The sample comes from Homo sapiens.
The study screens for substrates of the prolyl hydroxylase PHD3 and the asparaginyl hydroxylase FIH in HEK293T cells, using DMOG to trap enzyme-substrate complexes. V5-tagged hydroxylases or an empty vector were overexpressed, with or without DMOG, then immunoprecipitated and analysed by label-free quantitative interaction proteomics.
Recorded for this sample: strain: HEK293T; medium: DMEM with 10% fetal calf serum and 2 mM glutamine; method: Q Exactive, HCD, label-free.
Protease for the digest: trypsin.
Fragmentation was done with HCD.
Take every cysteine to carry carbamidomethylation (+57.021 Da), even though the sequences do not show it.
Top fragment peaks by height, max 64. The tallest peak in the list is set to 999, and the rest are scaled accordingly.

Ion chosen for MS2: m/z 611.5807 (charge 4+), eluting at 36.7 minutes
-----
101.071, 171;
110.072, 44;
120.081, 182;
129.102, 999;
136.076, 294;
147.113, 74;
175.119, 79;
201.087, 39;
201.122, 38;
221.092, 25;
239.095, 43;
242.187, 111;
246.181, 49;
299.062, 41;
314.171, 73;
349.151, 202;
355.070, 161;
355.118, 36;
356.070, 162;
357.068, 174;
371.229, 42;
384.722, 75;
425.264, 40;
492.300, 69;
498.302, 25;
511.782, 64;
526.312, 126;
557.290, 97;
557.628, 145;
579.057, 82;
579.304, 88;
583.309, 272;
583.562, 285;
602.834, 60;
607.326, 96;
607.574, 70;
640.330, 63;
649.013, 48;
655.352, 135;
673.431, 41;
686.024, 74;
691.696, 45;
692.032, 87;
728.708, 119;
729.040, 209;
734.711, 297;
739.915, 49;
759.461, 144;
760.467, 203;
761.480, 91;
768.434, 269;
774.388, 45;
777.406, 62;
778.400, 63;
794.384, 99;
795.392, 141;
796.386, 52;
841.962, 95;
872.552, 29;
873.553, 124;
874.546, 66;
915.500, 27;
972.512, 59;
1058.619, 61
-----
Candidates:
#1 LKEENFFGPKEEVKLETHIR: 0.99
Modifications: none
Calculated mass: 2442.2907 Da
Intensity explained: 35%
Cleavages seen: 14 of 19
Protein: Insulin-like growth factor 2 mRNA-binding protein 1 (IGF2BP1, Q9NZI8)
Position in protein: 474-493
Marked peaks: 175.119: y1; 425.264: y3; 526.312: y4; 655.352: y5; 768.434: y6; 384.722: y6++; 498.302: y8++; 739.915: y12++; 841.962: y14++; 915.500: y15++; 972.512: y16++; 691.696: y17+++; 734.711: y18+++; 777.406: y19+++; 583.309: y19++++; 242.187: b2; 371.229: b3; 774.388: b13++; 607.326: parent-NH3++++; 110.072: immonium H; 120.081: immonium F; 583.562: y19++++ isotope; 607.574: parent-NH3++++ isotope; 692.032: y17+++ isotope